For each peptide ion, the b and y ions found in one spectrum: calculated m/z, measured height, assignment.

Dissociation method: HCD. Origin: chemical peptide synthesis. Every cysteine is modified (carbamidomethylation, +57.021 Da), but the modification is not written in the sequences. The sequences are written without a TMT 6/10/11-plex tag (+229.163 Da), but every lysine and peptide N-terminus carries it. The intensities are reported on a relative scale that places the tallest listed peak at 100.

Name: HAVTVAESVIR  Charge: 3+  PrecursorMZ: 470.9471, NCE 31
(175.119,19) <y1>
(184.118,5) <b1++>
(219.637,19) <b2++>
(269.171,35) <b3++>
(288.203,13) <y2>
(319.695,81) <b4++>
(337.695,2) <y6++>
(367.229,38) <b1>
(369.229,19) <b5++>
(387.271,11) <y3>
(404.748,10) <b6++>
(438.266,78) <b2>
(469.269,2) <b7++>
(474.303,62) <y4>
(537.335,44) <b3>
(603.346,57) <y5>
(638.382,40) <b4>
(674.383,100) <y6>
(737.451,6) <b5>
(773.452,22) <y7>
(808.488,3) <b6>
(874.499,22) <y8>

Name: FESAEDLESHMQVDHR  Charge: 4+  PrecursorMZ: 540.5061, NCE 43
(175.119,30) <y1>
(312.178,100) <y2>
(377.239,26) <b1>
(427.205,5) <y3>
(461.719,5) <y7++>
(505.235,3) <y8++>
(506.281,42) <b2>
(526.273,6) <y4>
(569.757,1) <y9++>
(593.313,47) <b3>
(654.332,13) <y5>
(664.350,19) <b4>
(785.372,19) <y6>
(793.393,4) <b5>
(908.420,10) <b6>
(922.431,5) <y7>
(924.420,3) <b14++>
(1009.463,4) <y8>
(1138.506,1) <y9>

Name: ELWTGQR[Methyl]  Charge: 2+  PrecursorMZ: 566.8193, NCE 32
(189.135,100) <y1>
(317.193,3) <y2>
(359.213,70) <b1>
(374.215,10) <y3>
(472.297,42) <b2>
(475.262,16) <y4>
(658.376,25) <b3>
(661.342,19) <y5>
(759.424,17) <b4>
(774.426,20) <y6>
(816.445,14) <b5>
(944.504,21) <b6>

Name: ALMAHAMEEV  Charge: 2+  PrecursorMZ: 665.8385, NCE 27
(118.086,1) <y1>
(247.129,2) <y2>
(301.207,1) <b1>
(358.158,3) <y6++>
(376.171,3) <y3>
(377.218,27) <b5++>
(412.736,59) <b6++>
(414.291,2) <b2>
(478.256,33) <b7++>
(507.212,3) <y4>
(542.778,75) <b8++>
(545.332,3) <b3>
(578.249,2) <y5>
(607.299,100) <b9++>
(616.369,11) <b4>
(715.308,3) <y6>
(753.428,14) <b5>
(824.465,12) <b6>
(955.505,3) <b7>
(1084.548,2) <b8>

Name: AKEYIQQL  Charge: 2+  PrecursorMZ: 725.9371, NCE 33
(132.102,4) <y1>
(260.160,6) <y2>
(301.207,6) <b1>
(388.219,4) <y3>
(475.789,34) <b4++>
(532.331,38) <b5++>
(596.361,81) <b6++>
(658.465,3) <b2>
(660.390,100) <b7++>
(787.508,7) <b3>
(950.571,15) <b4>
(1063.655,18) <b5>
(1150.667,3) <y7>
(1191.714,12) <b6>

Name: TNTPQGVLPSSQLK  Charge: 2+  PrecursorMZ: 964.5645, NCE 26
(331.218,15) <b1>
(376.276,34) <y1>
(445.261,19) <b2>
(489.360,14) <y2>
(546.308,80) <b3>
(617.418,8) <y3>
(691.914,9) <y11++>
(704.450,9) <y4>
(742.438,4) <y12++>
(771.420,16) <b5>
(791.482,4) <y5>
(828.441,9) <b6>
(888.535,100) <y6>
(927.510,46) <b7>
(1001.619,42) <y7>
(1040.594,68) <b8>
(1100.688,5) <y8>
(1137.646,1) <b9>
(1157.709,17) <y9>
(1224.679,4) <b10>
(1285.768,3) <y10>
(1311.711,4) <b11>
(1382.820,53) <y11>
(1439.769,5) <b12>
(1552.853,8) <b13>
(1597.911,6) <y13>

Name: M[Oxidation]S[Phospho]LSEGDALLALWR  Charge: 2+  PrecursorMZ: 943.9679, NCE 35
(175.119,71) <y1>
(361.198,23) <y2>
(377.206,21) <b1>
(474.282,12) <y3>
(545.319,18) <y4>
(658.404,14) <y5>
(771.488,6) <y6>
(842.525,100) <y7>
(1014.573,27) <y9>
(1116.448,7) <b8>
(1143.616,17) <y10>
(1230.648,35) <y11>
(1343.732,27) <y12>

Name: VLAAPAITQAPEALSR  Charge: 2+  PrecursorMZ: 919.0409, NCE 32
(175.119,10) <y1>
(262.151,4) <y2>
(329.239,77) <b1>
(375.235,2) <y3>
(442.323,60) <b2>
(446.272,19) <y4>
(513.360,91) <b3>
(584.397,100) <b4>
(627.346,3) <y12++>
(672.367,13) <y6>
(681.450,2) <b5>
(743.405,7) <y7>
(752.487,10) <b6>
(865.571,10) <b7>
(871.463,4) <y8>
(966.619,3) <b8>
(972.511,11) <y9>
(1085.595,4) <y10>
(1094.677,4) <b9>
(1156.632,4) <y11>
(1165.714,8) <b10>
(1253.685,64) <y12>
(1324.722,20) <y13>
(1391.810,1) <b12>
(1395.759,20) <y14>
(1508.843,22) <y15>
(1662.963,1) <b15>

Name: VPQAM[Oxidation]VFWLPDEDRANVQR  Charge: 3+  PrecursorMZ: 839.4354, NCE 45
(175.119,67) <y1>
(303.178,10) <y2>
(329.239,100) <b1>
(372.217,31) <y6++>
(402.246,7) <y3>
(426.291,4) <b2>
(429.731,14) <y7++>
(494.252,33) <y8++>
(516.289,12) <y4>
(551.765,2) <y9++>
(554.350,30) <b3>
(587.326,42) <y5>
(600.292,14) <y10++>
(625.387,44) <b4>
(656.834,6) <y11++>
(743.427,16) <y6>
(749.873,4) <y12++>
(772.422,13) <b5>
(823.408,7) <y13++>
(858.454,2) <y7>
(871.491,6) <b6>
(872.942,3) <y14++>
(946.460,3) <y15++>
(987.497,4) <y8>
(1018.559,2) <b7>
(1102.524,1) <y9>
(1199.576,6) <y10>
(1312.660,1) <y11>